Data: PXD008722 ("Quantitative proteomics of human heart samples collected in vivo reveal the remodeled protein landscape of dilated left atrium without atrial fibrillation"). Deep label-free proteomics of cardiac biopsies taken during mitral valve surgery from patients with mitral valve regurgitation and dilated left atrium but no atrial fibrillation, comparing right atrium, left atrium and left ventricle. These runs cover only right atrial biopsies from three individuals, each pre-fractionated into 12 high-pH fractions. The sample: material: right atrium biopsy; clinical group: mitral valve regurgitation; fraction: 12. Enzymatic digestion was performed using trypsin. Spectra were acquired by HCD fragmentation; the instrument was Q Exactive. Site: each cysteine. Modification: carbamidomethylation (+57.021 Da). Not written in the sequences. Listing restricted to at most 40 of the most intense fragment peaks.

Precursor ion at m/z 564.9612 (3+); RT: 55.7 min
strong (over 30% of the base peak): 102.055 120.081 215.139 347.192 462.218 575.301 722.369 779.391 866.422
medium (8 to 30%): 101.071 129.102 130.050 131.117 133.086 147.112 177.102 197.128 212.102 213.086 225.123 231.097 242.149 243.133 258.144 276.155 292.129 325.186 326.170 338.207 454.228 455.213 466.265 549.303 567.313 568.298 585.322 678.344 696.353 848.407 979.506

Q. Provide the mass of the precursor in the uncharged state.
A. 1691.862 Da = 3 × (m/z − 1.00728).

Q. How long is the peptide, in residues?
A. 15 residues long.

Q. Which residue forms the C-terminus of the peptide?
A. K = lysine.

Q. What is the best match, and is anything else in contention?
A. ELLQTELSGFLDAQ(+0.98)K
Reliability: confident, 99%
Could also be: nothing close

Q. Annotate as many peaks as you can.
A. 147.112 y1 | 276.155 y2 | 347.192 y3 | 462.218 y4 | 575.301 y5 | 722.369 y6 | 779.391 y7 | 866.422 y8 | 979.506 y9 | 243.133 b2 | 585.322 b5 | 129.102 y1-H2O | 258.144 y2-H2O | 848.407 y8-H2O | 225.123 b2-H2O | 338.207 b3-H2O | 466.265 b4-H2O | 567.313 b5-H2O | 568.298 b5-NH3 | 696.353 b6-H2O | 102.055 a1 | 215.139 a2 | 213.086 int. TE-H2O | 231.097 int. TE | 242.149 int. LQ | 292.129 int. SGF | 101.071 imm. Q | 120.081 imm. F

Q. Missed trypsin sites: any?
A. There are none.